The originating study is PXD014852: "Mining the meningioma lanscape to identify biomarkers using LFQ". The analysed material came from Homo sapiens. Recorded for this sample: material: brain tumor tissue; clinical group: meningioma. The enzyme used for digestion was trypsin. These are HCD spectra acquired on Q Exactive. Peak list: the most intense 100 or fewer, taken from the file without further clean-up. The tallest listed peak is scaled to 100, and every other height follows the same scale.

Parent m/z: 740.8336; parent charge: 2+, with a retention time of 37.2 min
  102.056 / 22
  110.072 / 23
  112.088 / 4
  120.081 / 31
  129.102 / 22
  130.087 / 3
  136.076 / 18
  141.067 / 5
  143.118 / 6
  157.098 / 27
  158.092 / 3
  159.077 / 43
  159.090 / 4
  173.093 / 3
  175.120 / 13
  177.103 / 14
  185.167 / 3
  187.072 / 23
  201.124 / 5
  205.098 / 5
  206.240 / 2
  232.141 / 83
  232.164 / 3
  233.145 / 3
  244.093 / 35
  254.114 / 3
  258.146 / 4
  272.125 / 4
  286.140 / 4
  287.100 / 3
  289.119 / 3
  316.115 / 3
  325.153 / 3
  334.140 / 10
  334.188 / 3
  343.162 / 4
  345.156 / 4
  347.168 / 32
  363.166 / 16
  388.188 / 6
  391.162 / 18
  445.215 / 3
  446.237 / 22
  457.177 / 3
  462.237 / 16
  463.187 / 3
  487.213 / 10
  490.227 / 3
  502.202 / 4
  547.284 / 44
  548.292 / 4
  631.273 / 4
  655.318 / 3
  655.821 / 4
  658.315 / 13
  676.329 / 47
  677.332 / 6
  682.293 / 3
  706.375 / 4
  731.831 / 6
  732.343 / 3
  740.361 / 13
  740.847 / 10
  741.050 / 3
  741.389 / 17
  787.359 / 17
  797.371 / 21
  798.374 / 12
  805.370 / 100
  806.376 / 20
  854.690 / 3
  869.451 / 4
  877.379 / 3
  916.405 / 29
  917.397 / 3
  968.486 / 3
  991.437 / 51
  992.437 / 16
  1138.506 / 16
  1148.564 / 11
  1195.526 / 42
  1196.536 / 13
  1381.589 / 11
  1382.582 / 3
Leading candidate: VGEGFE[+57.0215]EETVDGR (prob. 0.90)
Chemical formula: C61H93N17O26 | Calculated monoisotopic mass: 1479.6478 Da | Share of listed intensity explained: 76% | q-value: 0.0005
Identified fragments:
mz,ion
805.37,y7
232.14,y2
991.44,y8
676.33,y6
547.28,y5
159.08,int. GE-28
1195.53,y10
244.09,int. GEG
347.17,y3
120.08,Imm-F
157.10,b2
187.07,int. GE
102.06,Imm-E
446.24,y4
129.10,a2
806.38,y7 isotope
391.16,int. GFE[+57.0215]
787.36,y7-18
1138.51,y9
462.24,a5
992.44,y8 isotope
177.10,int. GF-28
658.32,y6-18
1196.54,y10 isotope
175.12,y1
1381.59,y12
334.14,int. FE[+57.0215]
487.21,y8-18^2
731.83,parent-18^2
677.33,y6 isotope
205.10,int. GF
201.12,int. TV
548.29,y5 isotope
343.16,b4
112.09,Imm-R-17
286.14,b3
258.15,a3
272.13,int. VDG
325.15,b4-18
490.23,b5
316.12,int. E[+57.0215]E
682.29,y12-18^2
1382.58,y12 isotope
233.15,y2 isotope
158.09,y1-17